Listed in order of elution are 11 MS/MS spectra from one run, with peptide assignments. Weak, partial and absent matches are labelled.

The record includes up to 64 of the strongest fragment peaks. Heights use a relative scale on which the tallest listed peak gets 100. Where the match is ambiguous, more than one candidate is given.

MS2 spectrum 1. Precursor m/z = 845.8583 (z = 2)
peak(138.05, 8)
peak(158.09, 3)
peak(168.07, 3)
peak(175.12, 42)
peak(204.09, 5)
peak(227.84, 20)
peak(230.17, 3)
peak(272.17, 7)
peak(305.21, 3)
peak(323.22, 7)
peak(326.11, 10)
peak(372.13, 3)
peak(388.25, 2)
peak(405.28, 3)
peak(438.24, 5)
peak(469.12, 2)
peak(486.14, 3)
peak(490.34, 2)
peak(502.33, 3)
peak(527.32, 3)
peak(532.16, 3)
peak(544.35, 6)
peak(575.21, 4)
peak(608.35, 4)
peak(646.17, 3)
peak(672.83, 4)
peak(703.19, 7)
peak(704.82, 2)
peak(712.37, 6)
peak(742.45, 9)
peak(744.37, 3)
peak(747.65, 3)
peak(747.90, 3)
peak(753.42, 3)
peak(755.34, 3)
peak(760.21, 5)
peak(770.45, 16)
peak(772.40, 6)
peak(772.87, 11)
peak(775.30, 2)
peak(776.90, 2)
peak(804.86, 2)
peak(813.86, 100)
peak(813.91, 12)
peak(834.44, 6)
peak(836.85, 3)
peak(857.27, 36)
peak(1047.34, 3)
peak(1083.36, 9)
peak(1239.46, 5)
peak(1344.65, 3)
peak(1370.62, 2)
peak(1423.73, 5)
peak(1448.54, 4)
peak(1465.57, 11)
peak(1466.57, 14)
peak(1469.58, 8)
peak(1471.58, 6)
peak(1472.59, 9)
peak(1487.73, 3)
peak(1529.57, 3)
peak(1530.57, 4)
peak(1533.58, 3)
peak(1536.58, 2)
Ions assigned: 175.12 y1 +R | 326.11 y2 +C(+47.98) | 486.14 y3 +C(+57.02) | 646.17 y4 +C(+57.02) | 703.19 y5 +G | 760.21 y6 +G | 857.27 y7 +P | 1083.36 y9 +PE | 1239.46 y10 +R | 608.35 b2 +(+304.21)-M(+15.99)R | 834.44 b4 +PE | 158.09 y1-NH3 | 469.12 y3-NH3 | 544.35 b2-CH4SO | 770.45 b4-CH4SO | 813.86 p-CH4SO^2+ | 836.85 p-H2O^2+ | 372.13 int. PGGC(+57.02) | 532.16 int. PGGC(+57.02)C(+57.02) | 305.21 whole tag
Top hit: (+304.21)-M(+15.99)RPEPGGC(+57.02)C(+57.02)C(+47.98)R (confidence 90%)
Chemical formula: C57[13C]7H108N20[15N]2O23S4 | Calculated mass: 1689.7016 Da | Precursor error: +0.3 ppm | Bonds covered: 9 of 10 | Taxon: Homo sapiens | Order not shown by the fragments: P3-E4

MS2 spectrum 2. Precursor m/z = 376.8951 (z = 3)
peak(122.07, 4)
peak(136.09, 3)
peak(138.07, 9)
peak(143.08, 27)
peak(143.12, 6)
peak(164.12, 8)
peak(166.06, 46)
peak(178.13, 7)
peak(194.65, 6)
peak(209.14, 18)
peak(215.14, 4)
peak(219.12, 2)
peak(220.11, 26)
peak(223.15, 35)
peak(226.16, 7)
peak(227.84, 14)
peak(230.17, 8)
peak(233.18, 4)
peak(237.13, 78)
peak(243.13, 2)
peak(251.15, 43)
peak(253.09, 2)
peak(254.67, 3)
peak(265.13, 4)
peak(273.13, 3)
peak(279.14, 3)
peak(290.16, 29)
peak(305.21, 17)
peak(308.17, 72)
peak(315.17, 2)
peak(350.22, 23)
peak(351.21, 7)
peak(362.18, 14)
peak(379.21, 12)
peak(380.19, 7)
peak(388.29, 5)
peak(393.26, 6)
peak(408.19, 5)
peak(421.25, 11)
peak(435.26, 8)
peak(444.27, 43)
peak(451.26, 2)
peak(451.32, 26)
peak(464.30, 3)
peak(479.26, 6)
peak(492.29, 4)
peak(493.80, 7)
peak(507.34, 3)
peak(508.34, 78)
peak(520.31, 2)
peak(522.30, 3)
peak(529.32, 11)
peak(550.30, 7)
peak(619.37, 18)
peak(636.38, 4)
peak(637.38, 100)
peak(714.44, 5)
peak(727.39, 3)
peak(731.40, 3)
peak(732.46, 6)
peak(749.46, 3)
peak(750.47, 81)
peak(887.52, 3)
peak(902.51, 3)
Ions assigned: 451.32 y1 +K(+304.21) | 226.16 y1^2+ | 508.34 y2 +G | 254.67 y2^2+ | 637.38 y3 +E | 750.47 y4 +L | 887.52 y5 +H | 444.27 y5^2+ | 493.80 y6^2+ +V | 529.32 y7^2+ +A | 143.08 b2 +AA | 379.21 b4 +VH | 492.29 b5 +L | 619.37 y3-H2O | 732.46 y4-H2O | 435.26 y5-H2O^2+ | 520.31 y7-H2O^2+ | 351.21 a4 | 464.30 a5 | 209.14 int. VH-CO | 215.14 int. LE-CO | 223.15 int. HL-CO | 237.13 int. VH | 243.13 int. LE | 251.15 int. HL | 308.17 int. AVH | 350.22 int. VHL | 362.18 int. HLE-H2O | 380.19 int. HLE | 421.25 int. AVHL | 479.26 int. VHLE | 305.21 whole tag
Top hit: AAVHLEGK(+304.21) (confidence 99%)
Chemical formula: C44[13C]7H86N12[15N]2O14 | Calculated mass: 1127.6623 Da | Precursor error: +1.0 ppm | Bonds covered: 7 of 7 | Taxon: Homo sapiens | Order not shown by the fragments: none

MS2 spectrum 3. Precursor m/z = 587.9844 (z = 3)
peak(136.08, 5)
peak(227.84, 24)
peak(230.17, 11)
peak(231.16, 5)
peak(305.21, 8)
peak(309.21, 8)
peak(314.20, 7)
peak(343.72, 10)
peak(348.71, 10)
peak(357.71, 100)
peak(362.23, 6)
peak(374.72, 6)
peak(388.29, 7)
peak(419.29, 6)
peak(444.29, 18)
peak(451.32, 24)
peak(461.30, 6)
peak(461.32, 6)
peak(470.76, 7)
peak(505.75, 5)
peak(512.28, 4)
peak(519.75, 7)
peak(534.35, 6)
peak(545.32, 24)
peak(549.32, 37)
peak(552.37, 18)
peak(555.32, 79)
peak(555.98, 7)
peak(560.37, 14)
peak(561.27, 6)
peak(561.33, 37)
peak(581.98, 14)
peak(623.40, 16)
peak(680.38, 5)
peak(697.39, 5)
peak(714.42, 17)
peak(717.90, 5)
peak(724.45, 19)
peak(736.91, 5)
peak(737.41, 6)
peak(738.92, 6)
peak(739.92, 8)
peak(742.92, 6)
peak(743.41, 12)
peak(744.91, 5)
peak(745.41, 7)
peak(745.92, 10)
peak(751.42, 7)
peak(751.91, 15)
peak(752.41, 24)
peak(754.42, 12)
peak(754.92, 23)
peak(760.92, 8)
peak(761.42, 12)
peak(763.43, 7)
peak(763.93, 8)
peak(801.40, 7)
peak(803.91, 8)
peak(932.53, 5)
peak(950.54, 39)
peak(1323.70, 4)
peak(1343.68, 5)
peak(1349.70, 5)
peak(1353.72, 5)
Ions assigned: 451.32 y1 +K(+304.21) | 552.37 y2 +T | 623.40 y3 +A | 724.45 y4 +T | 950.54 y6 +PE | 461.32 b1 +(+304.21)-R | 231.16 b1^2+ | 519.75 b6^2+ | 534.35 y2-H2O | 932.53 y6-H2O | 314.20 b3-H2O^2+ | 714.42 b4-H3PO4 | 357.71 b4-H3PO4^2+ | 470.76 b6-H3PO4^2+ | 561.27 b7-H2O^2+ | 555.32 p-H3PO4^3+ | 581.98 p-H2O^3+ | 305.21 whole tag
Top hit: (+304.21)-RPSS(+79.97)PETATK(+304.21) (confidence 65%) or (+304.21)-RPS(+79.97)SPETATK(+304.21) (confidence 30%)
Taxon: Homo sapiens

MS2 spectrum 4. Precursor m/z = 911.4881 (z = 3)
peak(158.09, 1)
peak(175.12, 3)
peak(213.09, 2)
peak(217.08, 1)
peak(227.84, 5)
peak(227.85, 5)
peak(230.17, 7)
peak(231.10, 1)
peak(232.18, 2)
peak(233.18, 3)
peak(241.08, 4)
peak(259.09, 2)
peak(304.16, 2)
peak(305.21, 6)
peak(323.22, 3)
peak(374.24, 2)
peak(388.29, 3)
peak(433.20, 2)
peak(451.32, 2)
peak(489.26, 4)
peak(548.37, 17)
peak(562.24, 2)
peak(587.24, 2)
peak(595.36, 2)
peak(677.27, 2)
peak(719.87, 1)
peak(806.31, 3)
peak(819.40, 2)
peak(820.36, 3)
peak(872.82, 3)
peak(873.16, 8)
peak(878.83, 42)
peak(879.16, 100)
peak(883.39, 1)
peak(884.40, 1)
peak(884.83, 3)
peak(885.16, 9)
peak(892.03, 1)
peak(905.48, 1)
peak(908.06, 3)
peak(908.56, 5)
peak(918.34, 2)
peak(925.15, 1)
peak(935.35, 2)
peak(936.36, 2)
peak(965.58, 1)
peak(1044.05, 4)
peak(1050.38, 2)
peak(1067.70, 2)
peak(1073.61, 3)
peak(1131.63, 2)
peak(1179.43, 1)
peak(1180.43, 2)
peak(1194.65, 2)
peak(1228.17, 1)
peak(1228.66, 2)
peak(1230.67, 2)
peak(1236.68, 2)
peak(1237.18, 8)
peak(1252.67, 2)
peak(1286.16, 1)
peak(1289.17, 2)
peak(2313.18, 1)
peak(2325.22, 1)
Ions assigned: 451.32 y1 +K(+304.21) | 548.37 y2 +P | 1067.70 y4 +SK(+304.21) | 908.06 y8^2+ | 965.58 y9^2+ +D | 1073.61 y11^2+ +SE | 587.24 b2 +(+304.21)-S(+79.97)D | 918.34 b5 +SED | 489.26 b2-H3PO4 | 820.36 b5-H3PO4 | 1252.67 b6-H3PO4 | 719.87 b8-H3PO4^2+ | 1044.05 b11-H3PO4^2+ | 878.83 p-H3PO4^3+ | 905.48 p-H2O^3+ | 305.21 whole tag | 879.16 p-H3PO4^3+ isotope | 908.56 y8^2+ isotope
Top hit: (+304.21)-S(+79.97)DSEDK(+304.21)GEESK(+304.21)PK(+304.21) (confidence 99%)
Chemical formula: C89[13C]28H195N20[15N]8O42P | Calculated mass: 2731.4423 Da | Precursor error: +0.0 ppm | Bonds covered: 6 of 12 | Taxon: Homo sapiens | Peptide ends: one end was not made by the enzyme | Order not shown by the fragments: S1-D2, S3-E4, K6-E9, S10-K11

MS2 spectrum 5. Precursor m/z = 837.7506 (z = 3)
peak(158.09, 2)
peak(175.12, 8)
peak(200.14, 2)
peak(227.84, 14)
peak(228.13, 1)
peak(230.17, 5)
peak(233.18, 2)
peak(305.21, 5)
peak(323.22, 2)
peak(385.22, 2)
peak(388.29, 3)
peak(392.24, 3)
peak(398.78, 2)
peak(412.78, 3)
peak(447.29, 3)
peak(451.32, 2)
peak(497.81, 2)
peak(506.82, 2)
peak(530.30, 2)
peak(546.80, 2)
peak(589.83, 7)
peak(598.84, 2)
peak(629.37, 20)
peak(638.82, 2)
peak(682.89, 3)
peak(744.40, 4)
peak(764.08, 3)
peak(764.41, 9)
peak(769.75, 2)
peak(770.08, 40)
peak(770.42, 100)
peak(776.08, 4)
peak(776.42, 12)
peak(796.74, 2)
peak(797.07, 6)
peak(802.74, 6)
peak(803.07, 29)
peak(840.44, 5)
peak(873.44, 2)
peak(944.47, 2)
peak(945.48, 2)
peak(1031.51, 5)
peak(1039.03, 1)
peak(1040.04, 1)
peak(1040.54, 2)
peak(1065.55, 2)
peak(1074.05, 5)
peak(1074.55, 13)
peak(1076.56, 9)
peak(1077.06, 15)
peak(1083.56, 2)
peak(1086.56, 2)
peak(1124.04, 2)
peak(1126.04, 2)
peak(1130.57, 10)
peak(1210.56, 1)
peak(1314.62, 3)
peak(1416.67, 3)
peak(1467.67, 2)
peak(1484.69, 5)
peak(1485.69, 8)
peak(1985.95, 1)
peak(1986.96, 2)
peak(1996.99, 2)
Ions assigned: 175.12 y1 +R | 530.30 y4 +QNL | 629.37 y5 +V | 744.40 y6 +D | 873.44 y7 +E | 944.47 y8 +A | 1031.51 y9 +S | 1130.57 y10 +V | 158.09 y1-NH3 | 385.22 y3-NH3 | 1314.62 y12-H3PO4 | 305.21 whole tag | 945.48 y8 isotope
Top hit: (+304.21)-GSK(+304.21)SMS(+79.97)DVSAEDVQNLR (confidence 70%) or (+304.21)-GSK(+304.21)S(+79.97)MSDVSAEDVQNLR (confidence 10%) or (+304.21)-GS(+79.97)K(+304.21)SMSDVSAEDVQNLR (confidence 5%)
Taxon: Homo sapiens

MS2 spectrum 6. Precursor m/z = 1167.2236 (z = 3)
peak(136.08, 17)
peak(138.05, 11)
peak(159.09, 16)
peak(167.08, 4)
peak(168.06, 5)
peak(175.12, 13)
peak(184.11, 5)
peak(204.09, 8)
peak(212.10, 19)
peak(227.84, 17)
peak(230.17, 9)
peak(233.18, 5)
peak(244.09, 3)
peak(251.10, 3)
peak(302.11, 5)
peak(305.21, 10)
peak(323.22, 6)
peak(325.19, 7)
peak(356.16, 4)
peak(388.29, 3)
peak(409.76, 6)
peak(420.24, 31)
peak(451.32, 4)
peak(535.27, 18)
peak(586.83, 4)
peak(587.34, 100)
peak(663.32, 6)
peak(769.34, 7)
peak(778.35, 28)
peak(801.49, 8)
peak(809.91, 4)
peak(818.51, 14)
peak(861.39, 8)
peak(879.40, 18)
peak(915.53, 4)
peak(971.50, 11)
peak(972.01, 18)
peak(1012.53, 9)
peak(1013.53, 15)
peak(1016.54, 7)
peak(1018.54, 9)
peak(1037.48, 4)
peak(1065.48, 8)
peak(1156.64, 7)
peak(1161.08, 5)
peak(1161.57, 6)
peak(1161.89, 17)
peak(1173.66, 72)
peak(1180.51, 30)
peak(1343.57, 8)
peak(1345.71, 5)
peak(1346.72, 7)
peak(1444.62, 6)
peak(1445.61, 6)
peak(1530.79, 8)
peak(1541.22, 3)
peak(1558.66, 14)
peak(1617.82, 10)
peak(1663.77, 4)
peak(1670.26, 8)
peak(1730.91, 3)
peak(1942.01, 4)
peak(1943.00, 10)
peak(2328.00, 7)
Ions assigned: 175.12 y1 +R | 818.51 y4 +PNK(+304.21) | 409.76 y4^2+ | 1173.66 y8 | 587.34 y8^2+ | 1345.71 y10 +GD | 1530.79 y12 +GQ | 1617.82 y13 +S | 1730.91 y14 +L | 1942.01 y16 +PN | 971.50 y16^2+ | 420.24 b1 +(+304.21)-N(+0.98) | 535.27 b2 +D | 663.32 b3 +Q | 778.35 b4 +D | 879.40 b5 +T | 1065.48 b6 +W | 1180.51 b7 +D | 1343.57 b8 +Y | 1444.62 b9 +T | 1558.66 b10 +N | 801.49 y4-NH3 | 915.53 y5-NH3 | 1156.64 y8-NH3 | 861.39 b5-H2O | 1037.48 a6 | 184.11 int. NP-CO | 212.10 int. NP | 244.09 int. DQ | 302.11 int. WD | 325.19 int. PNL | 356.16 int. PGSN | 136.08 imm(Y) | 159.09 imm(W) | 305.21 whole tag | 972.01 y16^2+ isotope | 1346.72 y10 isotope | 1445.61 b9 isotope
Top hit: (+304.21)-N(+0.98)DQDTWDYTNPNLSGQGDPGSNPNK(+304.21)R (confidence 99%)
Chemical formula: C135[13C]14H225N39[15N]4O54 | Calculated mass: 3498.6533 Da | Precursor error: -1.2 ppm | Bonds covered: 17 of 25 | Taxon: Homo sapiens | Order not shown by the fragments: P11-N12, G15-Q16, G17-D18, P19-N22, P23-K25

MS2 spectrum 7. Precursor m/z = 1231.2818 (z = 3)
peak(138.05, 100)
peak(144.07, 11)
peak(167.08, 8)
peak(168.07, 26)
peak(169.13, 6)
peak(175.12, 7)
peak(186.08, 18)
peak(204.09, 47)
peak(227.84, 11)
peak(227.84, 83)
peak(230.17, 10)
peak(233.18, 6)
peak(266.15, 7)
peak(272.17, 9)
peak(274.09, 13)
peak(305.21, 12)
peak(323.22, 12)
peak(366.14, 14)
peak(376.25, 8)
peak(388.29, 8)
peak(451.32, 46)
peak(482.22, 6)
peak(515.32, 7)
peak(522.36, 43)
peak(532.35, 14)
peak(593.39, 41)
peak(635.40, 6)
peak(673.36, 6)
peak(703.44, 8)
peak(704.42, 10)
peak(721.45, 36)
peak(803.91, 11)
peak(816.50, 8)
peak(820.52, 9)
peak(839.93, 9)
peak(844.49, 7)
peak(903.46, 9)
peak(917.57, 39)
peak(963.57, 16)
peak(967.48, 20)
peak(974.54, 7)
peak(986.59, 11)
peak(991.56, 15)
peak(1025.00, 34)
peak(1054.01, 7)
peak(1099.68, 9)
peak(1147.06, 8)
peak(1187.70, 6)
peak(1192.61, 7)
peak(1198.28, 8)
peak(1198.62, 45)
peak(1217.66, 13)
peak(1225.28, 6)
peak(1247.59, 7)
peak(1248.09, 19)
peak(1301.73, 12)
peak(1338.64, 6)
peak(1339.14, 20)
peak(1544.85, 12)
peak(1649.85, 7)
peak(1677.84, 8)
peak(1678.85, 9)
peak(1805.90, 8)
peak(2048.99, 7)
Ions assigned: 451.32 y1 +K(+304.21) | 522.36 y2 +A | 593.39 y3 +A | 721.45 y4 +Q | 820.52 y5 +V | 917.57 y6 +P | 376.25 b1 +(+304.21)-A | 532.35 b2 +R | 844.49 b5 +PSQ | 991.56 b6 +F | 1217.66 b8 +PE | 673.36 b9^2+ +Q | 803.91 b12^2+ +SSS | 1677.84 b13 +A | 1805.90 b14 +Q | 903.46 b14^2+ | 967.48 b15^2+ +Q | 2048.99 b16 +N(+0.98) | 1025.00 b16^2+ | 703.44 y4-H2O | 704.42 y4-NH3 | 986.59 y7-H2O | 1099.68 y8-H2O | 1301.73 y10-H3PO4 | 1544.85 y13-H3PO4 | 515.32 b2-NH3 | 974.54 b6-NH3 | 1338.64 b23-H3PO4^2+ | 816.50 a5 | 963.57 a6 | 1649.85 a13 | 1198.28 p-H3PO4^3+ | 1225.28 p-NH3^3+ | 305.21 whole tag | 1198.62 p-H3PO4^3+ isotope | 1339.14 b23-H3PO4^2+ isotope | 1678.85 b13 isotope
Top hit: (+304.21)-ARPSQFPEQSSSAQQN(+0.98)GSVS(+79.97)DISPVQAAK(+304.21) with an M+1 precursor (confidence 85%)
Chemical formula: C141[13C]14H251N40[15N]4O57P | Calculated mass: 3689.8183 Da | Bonds covered: 17 of 28 | Taxon: Homo sapiens | Order not shown by the fragments: P3-Q5, P7-E8, G17-S23

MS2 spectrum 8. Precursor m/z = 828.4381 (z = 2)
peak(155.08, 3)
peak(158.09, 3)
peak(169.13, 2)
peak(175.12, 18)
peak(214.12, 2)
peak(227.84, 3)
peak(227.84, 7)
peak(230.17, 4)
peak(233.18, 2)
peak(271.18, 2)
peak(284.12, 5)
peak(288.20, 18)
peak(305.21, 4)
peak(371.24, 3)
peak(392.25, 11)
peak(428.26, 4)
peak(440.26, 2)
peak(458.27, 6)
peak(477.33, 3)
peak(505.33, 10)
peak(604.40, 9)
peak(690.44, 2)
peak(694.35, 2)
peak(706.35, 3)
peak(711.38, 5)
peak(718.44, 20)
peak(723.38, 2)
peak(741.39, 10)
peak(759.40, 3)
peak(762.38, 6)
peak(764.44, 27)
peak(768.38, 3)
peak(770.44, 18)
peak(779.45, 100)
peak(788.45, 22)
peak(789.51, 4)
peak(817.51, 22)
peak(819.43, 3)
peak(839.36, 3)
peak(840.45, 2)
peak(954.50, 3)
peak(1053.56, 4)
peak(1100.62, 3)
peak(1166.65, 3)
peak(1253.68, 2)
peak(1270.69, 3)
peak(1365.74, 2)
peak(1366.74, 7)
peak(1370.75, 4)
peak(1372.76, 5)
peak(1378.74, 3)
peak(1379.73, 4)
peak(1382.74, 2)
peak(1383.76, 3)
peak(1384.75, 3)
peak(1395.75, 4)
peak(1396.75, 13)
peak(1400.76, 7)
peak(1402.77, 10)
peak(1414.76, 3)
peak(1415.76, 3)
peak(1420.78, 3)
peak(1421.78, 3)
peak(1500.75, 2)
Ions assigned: 175.12 y1 +R | 288.20 y2 +L | 839.36 y7 | 392.25 b1 +(+304.21)-S | 505.33 b2 +I | 604.40 b3 +V | 718.44 b4 +N | 817.51 b5 +V | 1100.62 b8 +PGE | 158.09 y1-NH3 | 271.18 y2-NH3 | 371.24 y3-H3PO4 | 458.27 y4-H3PO4 | 741.39 y7-H3PO4 | 840.45 y8-H3PO4 | 954.50 y9-H3PO4 | 1053.56 y10-H3PO4 | 1166.65 y11-H3PO4 | 1270.69 b10-H3PO4 | 477.33 a2 | 690.44 a4 | 789.51 a5 | 779.45 p-H3PO4^2+ | 819.43 p-H2O^2+ | 155.08 int. PG | 214.12 int. VN | 284.12 int. PGE | 305.21 whole tag
Top hit: (+304.21)-SIVNVPGEST(+79.97)LR (confidence 80%) or (+304.21)-SIVNVPGES(+79.97)TLR (confidence 15%)
Taxon: Homo sapiens

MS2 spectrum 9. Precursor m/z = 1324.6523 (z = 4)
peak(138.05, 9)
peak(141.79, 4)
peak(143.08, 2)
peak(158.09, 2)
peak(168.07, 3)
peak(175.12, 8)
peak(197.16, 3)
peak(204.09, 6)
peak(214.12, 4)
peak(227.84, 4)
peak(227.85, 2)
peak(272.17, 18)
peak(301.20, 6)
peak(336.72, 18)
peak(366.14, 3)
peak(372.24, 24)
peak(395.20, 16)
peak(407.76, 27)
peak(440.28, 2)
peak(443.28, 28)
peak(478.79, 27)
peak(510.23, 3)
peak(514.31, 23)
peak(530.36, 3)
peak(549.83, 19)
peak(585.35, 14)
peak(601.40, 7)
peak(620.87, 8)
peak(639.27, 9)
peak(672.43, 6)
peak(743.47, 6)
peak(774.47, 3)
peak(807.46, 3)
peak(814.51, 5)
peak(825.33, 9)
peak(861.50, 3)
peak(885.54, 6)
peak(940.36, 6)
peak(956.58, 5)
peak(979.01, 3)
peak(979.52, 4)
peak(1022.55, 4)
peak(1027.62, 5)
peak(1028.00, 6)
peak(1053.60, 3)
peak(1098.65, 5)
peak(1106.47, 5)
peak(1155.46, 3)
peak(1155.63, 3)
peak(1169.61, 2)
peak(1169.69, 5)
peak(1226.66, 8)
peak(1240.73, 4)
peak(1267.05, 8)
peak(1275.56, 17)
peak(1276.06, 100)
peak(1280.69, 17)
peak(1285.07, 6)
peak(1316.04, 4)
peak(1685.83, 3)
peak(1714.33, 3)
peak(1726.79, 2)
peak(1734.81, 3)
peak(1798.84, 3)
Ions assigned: 1098.65 y6 | 549.83 y6^2+ | 1169.69 y7 +A | 585.35 y7^2+ | 1726.79 b24-H2O^2+
Top hit: (+304.21)-LC(+57.02)K(+304.21)AMSLGS(+79.97)VT(+79.97)FTDVAIDFSQDEWEWLN(+0.98)LAQRSLYK(+304.21) (confidence 10%) or (+304.21)-LC(+57.02)K(+304.21)AMS(+79.97)LGS(+79.97)VTFTDVAIDFSQDEWEWLNLAQRSLYK(+304.21) with an M+1 precursor (confidence 10%) or (+304.21)-LC(+57.02)K(+304.21)AMSLGS(+79.97)VTFTDVAIDFS(+79.97)QDEWEWLNLAQRSLYK(+304.21) with an M+1 precursor (confidence 5%) or (+304.21)-LC(+57.02)K(+304.21)AMS(+79.97)LGSVTFTDVAIDFS(+79.97)QDEWEWLNLAQRSLYK(+304.21) with an M+1 precursor (confidence 5%)

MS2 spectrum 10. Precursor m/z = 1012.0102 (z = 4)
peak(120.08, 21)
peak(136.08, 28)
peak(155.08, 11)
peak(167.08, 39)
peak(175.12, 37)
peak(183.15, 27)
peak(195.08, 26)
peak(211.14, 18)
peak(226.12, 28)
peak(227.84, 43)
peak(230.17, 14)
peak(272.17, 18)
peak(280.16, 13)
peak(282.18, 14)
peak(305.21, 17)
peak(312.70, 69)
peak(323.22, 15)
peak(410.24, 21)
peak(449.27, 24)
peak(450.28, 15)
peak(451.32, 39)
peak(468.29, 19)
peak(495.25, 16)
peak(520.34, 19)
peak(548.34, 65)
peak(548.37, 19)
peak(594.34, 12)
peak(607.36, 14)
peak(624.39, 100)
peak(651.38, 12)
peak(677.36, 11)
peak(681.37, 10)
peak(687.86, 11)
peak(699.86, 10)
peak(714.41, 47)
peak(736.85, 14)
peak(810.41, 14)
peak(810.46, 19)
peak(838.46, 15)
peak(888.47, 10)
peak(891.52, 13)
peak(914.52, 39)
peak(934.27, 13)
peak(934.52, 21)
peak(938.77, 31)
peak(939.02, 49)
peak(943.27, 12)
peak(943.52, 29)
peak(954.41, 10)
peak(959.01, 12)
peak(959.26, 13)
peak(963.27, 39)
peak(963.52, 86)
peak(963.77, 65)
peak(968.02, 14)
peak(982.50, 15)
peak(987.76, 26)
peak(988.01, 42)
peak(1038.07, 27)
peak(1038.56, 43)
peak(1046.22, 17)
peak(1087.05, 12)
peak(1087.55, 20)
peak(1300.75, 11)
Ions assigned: 175.12 y1 +R | 624.39 y5 | 312.70 y5^2+ | 495.25 y8^2+ +PST(+79.97) | 699.86 y12^2+ | 449.27 b2 +(+304.21)-GS | 548.34 b3 +V | 1087.05 b18^2+ | 607.36 y5-NH3 | 891.52 y8-H3PO4 | 1300.75 y12-H3PO4 | 714.41 b5-H3PO4 | 838.46 b14-H3PO4^2+ | 1038.07 b18-H3PO4^2+ | 520.34 a3 | 282.18 int. PLA | 410.24 int. PQAL | 450.28 int. PPVR | 305.21 whole tag | 1038.56 b18-H3PO4^2+ isotope | 1087.55 b18^2+ isotope
Top hit: (+304.21)-GSVPS(+79.97)PSPRPQALDATQVPS(+79.97)PLPLAQPST(+79.97)PPVRR (confidence 65%) or (+304.21)-GSVPS(+79.97)PSPRPQALDATQVPS(+79.97)PLPLAQPS(+79.97)TPPVRR (confidence 10%)

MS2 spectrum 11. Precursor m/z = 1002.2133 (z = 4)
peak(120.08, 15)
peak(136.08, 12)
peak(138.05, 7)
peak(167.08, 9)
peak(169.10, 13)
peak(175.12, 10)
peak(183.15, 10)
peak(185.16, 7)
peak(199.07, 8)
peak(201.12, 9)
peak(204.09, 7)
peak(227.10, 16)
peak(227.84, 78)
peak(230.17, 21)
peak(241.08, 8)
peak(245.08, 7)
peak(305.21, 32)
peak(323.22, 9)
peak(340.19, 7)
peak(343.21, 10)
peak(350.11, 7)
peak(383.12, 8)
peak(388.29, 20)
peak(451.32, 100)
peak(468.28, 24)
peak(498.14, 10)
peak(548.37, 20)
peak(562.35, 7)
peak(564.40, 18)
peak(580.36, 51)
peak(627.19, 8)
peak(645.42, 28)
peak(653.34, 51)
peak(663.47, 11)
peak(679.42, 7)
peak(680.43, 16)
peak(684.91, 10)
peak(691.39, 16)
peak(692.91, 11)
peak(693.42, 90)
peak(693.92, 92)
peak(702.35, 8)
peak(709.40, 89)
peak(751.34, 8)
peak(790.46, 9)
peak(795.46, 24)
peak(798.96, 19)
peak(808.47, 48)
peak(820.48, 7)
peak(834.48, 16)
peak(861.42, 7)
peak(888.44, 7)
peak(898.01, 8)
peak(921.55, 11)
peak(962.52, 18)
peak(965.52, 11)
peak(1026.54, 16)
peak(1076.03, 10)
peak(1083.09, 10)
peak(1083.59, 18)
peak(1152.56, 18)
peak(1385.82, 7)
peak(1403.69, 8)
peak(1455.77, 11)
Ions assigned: 451.32 y1 +K(+304.21) | 580.36 y2 +E | 709.40 y3 +E | 808.47 y4 +V | 921.55 y5 +L | 468.28 b1 +(+304.21)-Y | 680.43 b3 +LV | 795.46 b4 +D | 1385.82 b7 +GTK(+304.21) | 693.42 b7^2+ | 798.96 b9^2+ +PN | 834.48 b10^2+ +A | 562.35 y2-H2O | 691.39 y3-H2O | 790.46 y4-H2O | 1026.54 b14-H3PO4^2+ | 1083.09 b15-H3PO4^2+ | 245.08 int. ED | 136.08 imm(Y) | 305.21 whole tag | 693.92 b7^2+ isotope | 1083.59 b15-H3PO4^2+ isotope
Top hit: (+304.21)-YLVDGTK(+304.21)PNAGS(+79.97)EEIS(+79.97)S(+79.97)EDDELVEEK(+304.21) (confidence 90%)
Chemical formula: C144[13C]21H267N32[15N]6O69P3 | Calculated mass: 4004.8292 Da | Precursor error: -1.3 ppm | Bonds covered: 11 of 25 | Taxon: Homo sapiens | Order not shown by the fragments: L2-V3, G5-K7, P8-N9, G11-E21

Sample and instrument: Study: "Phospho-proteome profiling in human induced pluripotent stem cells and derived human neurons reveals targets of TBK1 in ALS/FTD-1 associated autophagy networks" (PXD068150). Sampled organism(s): Homo sapiens. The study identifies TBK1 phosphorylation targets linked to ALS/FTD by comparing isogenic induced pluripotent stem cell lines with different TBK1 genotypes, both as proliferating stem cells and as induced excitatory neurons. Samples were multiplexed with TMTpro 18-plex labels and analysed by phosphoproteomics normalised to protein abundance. Protein digestion was performed with trypsin. MS2 fragmentation method: HCD.